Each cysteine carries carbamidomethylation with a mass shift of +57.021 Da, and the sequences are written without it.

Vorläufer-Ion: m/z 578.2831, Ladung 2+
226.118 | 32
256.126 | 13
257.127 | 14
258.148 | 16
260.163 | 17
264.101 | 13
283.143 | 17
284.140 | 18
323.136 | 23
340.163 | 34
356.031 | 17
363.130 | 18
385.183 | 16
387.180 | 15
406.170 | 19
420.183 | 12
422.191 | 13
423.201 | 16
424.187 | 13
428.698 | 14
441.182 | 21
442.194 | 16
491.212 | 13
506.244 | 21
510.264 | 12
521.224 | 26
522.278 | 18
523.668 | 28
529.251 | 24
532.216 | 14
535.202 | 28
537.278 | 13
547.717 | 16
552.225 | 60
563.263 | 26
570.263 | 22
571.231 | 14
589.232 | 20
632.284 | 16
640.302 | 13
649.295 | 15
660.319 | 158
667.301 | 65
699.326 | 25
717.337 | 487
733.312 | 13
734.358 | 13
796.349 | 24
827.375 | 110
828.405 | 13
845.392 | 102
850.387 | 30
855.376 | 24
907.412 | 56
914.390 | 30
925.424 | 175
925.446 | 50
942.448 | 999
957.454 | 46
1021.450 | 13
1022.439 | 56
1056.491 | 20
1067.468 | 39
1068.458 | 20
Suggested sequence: VNPQGPGTEEK
Estimated confidence: 99%
Next best: none
Molecular formula: C48H78N14O19
Bond coverage: 7 of 10
From protein: Glypican-1 (GPC1, G3X745)
Location: 348-358
Precursor neutral mass: 1154.552 Da
Stretches of unproven order: T8-K11
Annotation:
- 226.118: int(PQ)
- 256.126: int(PGT)
- 423.201: y(8)²⁺
- 506.244: y(4)
- 563.263: y(5)
- 660.319: y(6)
- 699.326: y(7)-H2O
- 717.337: y(7)
- 845.392: y(8)
- 925.424: y(9)-NH3
- 942.448: y(9)
- 1056.491: y(10)

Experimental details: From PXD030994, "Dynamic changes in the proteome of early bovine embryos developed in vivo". The analysed material came from Bos taurus. Experimental condition: strain: Holstein (donor dams); material: pooled embryos; setting: developed in vivo; time: 8-12 cell stage. Proteins were proteolysed with trypsin. Instrument for these spectra: timsTOF Pro.